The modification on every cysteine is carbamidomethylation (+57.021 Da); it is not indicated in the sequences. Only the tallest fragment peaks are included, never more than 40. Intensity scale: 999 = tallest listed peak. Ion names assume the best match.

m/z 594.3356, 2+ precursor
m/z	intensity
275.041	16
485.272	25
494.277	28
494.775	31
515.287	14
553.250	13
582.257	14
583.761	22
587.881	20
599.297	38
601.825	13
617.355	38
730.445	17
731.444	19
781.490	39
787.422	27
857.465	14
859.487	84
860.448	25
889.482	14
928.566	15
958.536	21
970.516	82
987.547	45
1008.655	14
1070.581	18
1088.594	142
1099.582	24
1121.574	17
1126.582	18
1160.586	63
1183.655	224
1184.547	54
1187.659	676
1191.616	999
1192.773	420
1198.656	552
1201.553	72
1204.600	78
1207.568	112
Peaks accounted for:
617.355  y5
730.445  y6 +L
859.487  y7 +E
987.547  y8 +Q
494.277  y8 2+
1088.594  y9 +T
970.516  y8-NH3
485.272  y8-H2O 2+
1070.581  y9-H2O
1187.659  precursor
494.775  y8 2+ isotope
Call: VTQELNDLKK (high, 90%)
Modifications: none | Formula: C51H90N14O18 | Bond coverage: 5 of 9 | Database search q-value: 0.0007 | Protein: CDK5 regulatory subunit-associated protein 2 (Cdk5rap2, Q8K389) | Species: Mus musculus | Residues whose order the peaks leave open: N6-K10

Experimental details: Species of origin: Mus musculus. The protein sample was treated with trypsin for digestion. Instrument = timsTOF Pro 2. The peak lists were processed by MaxQuant, which moves fragments of known charge to their 1+ m/z.